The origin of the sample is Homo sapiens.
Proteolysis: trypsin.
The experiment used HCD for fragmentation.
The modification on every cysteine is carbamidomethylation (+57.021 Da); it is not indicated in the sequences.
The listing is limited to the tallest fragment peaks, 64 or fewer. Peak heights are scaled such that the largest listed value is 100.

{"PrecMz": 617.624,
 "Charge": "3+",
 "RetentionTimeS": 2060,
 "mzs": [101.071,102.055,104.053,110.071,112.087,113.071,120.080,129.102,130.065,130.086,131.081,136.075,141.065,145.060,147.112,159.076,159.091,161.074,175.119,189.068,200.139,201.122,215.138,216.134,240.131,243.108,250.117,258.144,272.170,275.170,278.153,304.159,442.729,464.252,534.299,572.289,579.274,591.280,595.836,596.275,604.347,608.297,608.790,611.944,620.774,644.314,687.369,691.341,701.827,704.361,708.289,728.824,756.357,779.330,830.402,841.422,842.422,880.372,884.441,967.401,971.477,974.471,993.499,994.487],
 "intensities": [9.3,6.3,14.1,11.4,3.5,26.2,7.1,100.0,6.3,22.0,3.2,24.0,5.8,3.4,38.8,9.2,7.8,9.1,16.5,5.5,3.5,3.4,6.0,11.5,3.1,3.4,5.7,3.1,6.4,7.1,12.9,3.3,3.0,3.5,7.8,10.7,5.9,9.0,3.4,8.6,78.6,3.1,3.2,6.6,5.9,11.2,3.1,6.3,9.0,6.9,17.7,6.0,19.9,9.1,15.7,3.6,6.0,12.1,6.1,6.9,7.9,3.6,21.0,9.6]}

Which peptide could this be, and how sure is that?
#1 DGRYTDATSKYESVMK (near certain)

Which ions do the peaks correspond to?
102.055	imm E
104.053	imm M
112.087	imm R-NH3
129.102	y1-H2O
130.086	y1-NH3
136.075	imm Y
145.060	a2
147.112	y1
278.153	y2
442.729	y7^2+
464.252	y4
572.289	y10^2+
611.944	p-NH3^3+
620.774	b11-H2O^2+
708.289	b6
728.824	b13-H2O^2+
756.357	y6
779.330	b7
880.372	b8
884.441	y7
967.401	b9
971.477	y8

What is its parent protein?
DnaJ homolog subfamily C member 3 (DNAJC3, Q13217), residues 281 to 296.

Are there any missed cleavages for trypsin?
2 (after R3 and K10).